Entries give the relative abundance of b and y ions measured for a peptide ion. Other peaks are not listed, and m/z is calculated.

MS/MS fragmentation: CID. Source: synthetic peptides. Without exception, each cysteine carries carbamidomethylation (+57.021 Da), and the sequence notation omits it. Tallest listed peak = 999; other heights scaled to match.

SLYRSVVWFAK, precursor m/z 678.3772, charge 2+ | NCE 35
1268.71:2[y10] 1209.64:783[b10] 1155.63:30[y9]
1138.60:909[b9] 992.57:429[y8] 991.54:947[b8]
836.47:108[y7] 805.46:999[b7] 749.43:35[y6]
706.39:185[b6] 650.37:400[y5] 634.86:83[y10++]
607.32:75[b5] 605.32:153[b10++] 578.32:115[y9++]
569.81:138[b9++] 551.30:474[y4] 520.29:124[b4]
496.79:130[y8++] 496.27:130[b8++] 403.23:25[b7++]
375.22:8[y6++] 365.22:298[y3] 364.19:7[b3]
304.16:11[b5++] 218.15:166[y2] 201.12:21[b2]

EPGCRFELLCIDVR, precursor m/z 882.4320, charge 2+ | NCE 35
1634.81:1[y13] 1589.75:11[b13] 1537.76:1[y12]
1490.68:281[b12] 1480.74:1[y11] 1375.65:5[b11]
1320.71:1[y10] 1262.57:3[b10] 1164.61:21[y9]
1102.54:4[b9] 1017.54:7[y8] 888.50:23[y7]
876.37:9[b7] 817.91:999[y13++] 795.38:2[b13++]
775.41:19[y6] 769.38:46[y12++] 747.32:17[b6]
740.87:6[y11++] 688.33:1[b11++] 662.33:16[y5]
660.86:4[y10++] 631.79:1[b10++] 600.26:3[b5]
582.81:6[y9++] 509.27:1[y8++] 502.30:7[y4]
495.23:1[b8++] 444.75:1[y7++] 389.21:10[y3]
284.12:2[b3] 274.19:210[y2]

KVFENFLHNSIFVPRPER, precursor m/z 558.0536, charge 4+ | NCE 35
1476.76:1[b12] 1351.72:1[y11] 1214.66:1[y10]
1129.58:2[b9] 1100.62:2[y9] 1028.04:2[b17++]
1015.54:8[b8] 1013.59:4[y8] 1001.52:27[y16++]
963.52:2[b16++] 927.98:125[y15++] 915.00:44[b15++]
900.51:17[y7] 878.48:142[b7] 863.46:175[y14++]
806.44:123[y13++] 788.42:68[b13++] 765.39:129[b6]
753.44:23[y6] 738.89:43[b12++] 732.91:221[y12++]
685.70:113[b17+++] 676.37:641[y11++] 665.35:81[b11++]
654.37:68[y5] 618.99:239[y15+++] 618.32:47[b5]
608.81:999[b10++] 607.84:586[y10++] 575.98:329[y14+++]
565.29:81[b9++] 558.30:2[b14+++] 557.32:1[y4]
550.81:258[y9++] 537.96:175[y13+++] 508.27:158[b8++]
507.30:116[y8++] 504.28:88[b4] 492.93:46[b12+++]
488.94:111[y12+++] 451.25:624[y11+++] 450.76:58[y7++]
406.21:17[b10+++] 401.21:55[y3] 383.20:17[b6++]
377.22:36[y6++] 377.20:36[b9+++] 375.24:33[b3]
367.55:8[y9+++] 339.18:11[b8+++] 338.53:9[y8+++]
327.69:29[y5++] 304.16:10[y2] 279.16:8[y4++]
228.17:39[b2] 201.11:10[y3++] 188.12:3[b3++]
186.44:9[y4+++] 175.12:59[y1]

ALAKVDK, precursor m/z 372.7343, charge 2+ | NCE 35
673.42:31[y6] 598.36:272[b6] 560.34:999[y5]
489.30:94[y4] 483.33:36[b5] 384.26:11[b4]
361.21:95[y3] 337.22:280[y6++] 280.67:208[y5++]
262.14:48[y2] 256.17:22[b3] 245.16:34[y4++]
242.17:4[b5++] 185.13:636[b2] 147.11:119[y1]

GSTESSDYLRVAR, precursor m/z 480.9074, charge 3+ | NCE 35
940.39:3[b9] 827.31:3[b8] 777.47:2[y6]
692.35:17[y12++] 664.24:36[b7] 648.83:636[y11++]
633.80:18[b12++] 614.41:26[y5] 598.31:586[y10++]
598.28:586[b11++] 549.22:25[b6] 548.75:25[b10++]
533.79:999[y9++] 490.27:267[y8++] 462.18:414[b5]
446.75:63[y7++] 389.24:112[y6++] 375.15:115[b4]
345.22:10[y3] 307.71:13[y5++] 251.17:13[y4++]
246.16:12[y2] 246.11:12[b3] 175.12:10[y1]
173.12:4[y3++] 145.06:16[b2]

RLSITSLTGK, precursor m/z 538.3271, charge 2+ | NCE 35
929.54:611[b9] 919.55:113[y9] 872.52:983[b8]
806.46:91[y8] 771.47:999[b7] 719.43:29[y7]
658.39:388[b6] 606.35:120[y6] 571.36:185[b5]
505.30:152[y5] 470.31:148[b4] 465.27:33[b9++]
460.28:37[y9++] 436.76:130[b8++] 418.27:121[y4]
386.24:7[b7++] 360.22:2[y7++] 357.22:38[b3]
305.18:549[y3] 286.18:8[b5++] 270.19:19[b2]
253.15:9[y5++] 204.13:414[y2]

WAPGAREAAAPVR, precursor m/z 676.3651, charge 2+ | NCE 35
1177.61:292[b12] 1165.64:1[y12] 1094.61:26[y11]
1078.54:111[b11] 997.55:15[y10] 981.49:280[b10]
940.53:2[y9] 910.45:63[b9] 869.50:10[y8]
839.42:21[b8] 768.38:105[b7] 713.39:142[y7]
639.34:49[b6] 589.31:8[b12++] 584.35:254[y6]
583.33:113[y12++] 547.81:518[y11++] 539.78:999[b11++]
513.31:60[y5] 499.28:7[y10++] 491.25:5[b10++]
483.24:12[b5] 470.77:23[y9++] 455.73:12[b9++]
442.28:60[y4] 435.25:15[y8++] 412.20:24[b4]
371.24:80[y3] 357.20:2[y7++] 355.18:19[b3]
320.17:2[b6++] 274.19:3[y2] 258.12:27[b2]

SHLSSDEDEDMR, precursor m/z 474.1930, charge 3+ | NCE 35
1115.41:3[b10] 1000.39:3[b9] 871.34:128[b8]
794.30:62[y6] 756.32:499[b7] 667.27:41[y11++]
665.26:778[y5] 627.27:453[b6] 623.73:130[b11++]
598.74:22[y10++] 558.21:276[b10++] 550.23:776[y4]
542.20:22[y9++] 512.25:78[b5] 500.70:943[b9++]
498.68:32[y8++] 455.17:37[y7++] 436.18:786[b8++]
425.21:124[b4] 421.19:999[y3] 397.65:234[y6++]
378.66:979[b7++] 338.18:59[b3] 333.13:642[y5++]
314.14:205[b6++] 306.16:300[y2] 275.62:99[y4++]
256.63:6[b5++] 225.10:45[b2] 213.11:62[b4++]
211.10:9[y3++] 175.12:141[y1] 169.59:1[b3++]

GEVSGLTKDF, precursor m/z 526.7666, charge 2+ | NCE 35
887.45:989[b9] 866.46:315[y8] 772.42:884[b8]
767.39:999[y7] 680.36:619[y6] 644.33:417[b7]
623.34:219[y5] 543.28:390[b6] 510.26:828[y4]
498.26:500[y9++] 444.23:803[b9++] 433.73:617[y8++]
430.19:164[b5] 409.21:476[y3] 384.20:37[y7++]
373.17:267[b4] 312.17:30[y5++] 286.14:305[b3]
281.11:818[y2] 187.07:337[b2] 166.09:494[y1]

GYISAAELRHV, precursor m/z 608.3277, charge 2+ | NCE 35
1098.57:35[b10] 995.56:103[y9] 961.51:792[b9]
882.48:987[y8] 805.41:61[b8] 795.45:490[y7]
724.41:902[y6] 692.33:95[b7] 653.37:536[y5]
579.82:73[y10++] 563.28:90[b6] 549.79:999[b10++]
524.33:483[y4] 498.29:666[y9++] 492.25:86[b5]
481.26:37[b9++] 441.74:544[y8++] 421.21:102[b4]
411.25:312[y3] 398.23:66[y7++] 362.71:54[y6++]
334.18:126[b3] 327.19:5[y5++] 255.15:215[y2]
221.09:136[b2]

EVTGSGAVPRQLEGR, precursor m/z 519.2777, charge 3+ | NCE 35
855.48:1[y7] 758.43:1[y6] 713.89:2[y14++]
701.35:4[b8] 691.36:1[b14++] 664.36:555[y13++]
662.85:7[b13++] 613.83:459[y12++] 602.33:9[y5]
602.28:9[b7] 598.33:1[b12++] 585.32:168[y11++]
541.81:940[y10++] 541.78:940[b11++] 531.24:1[b6]
513.30:82[y9++] 477.78:311[y8++] 477.75:311[b10++]
474.27:15[y4] 474.22:15[b5] 428.24:999[y7++]
387.19:3[b4] 379.72:10[y6++] 361.18:16[y3]
330.17:3[b3] 301.67:2[y5++] 232.14:12[y2]
229.12:39[b2] 175.12:2[y1]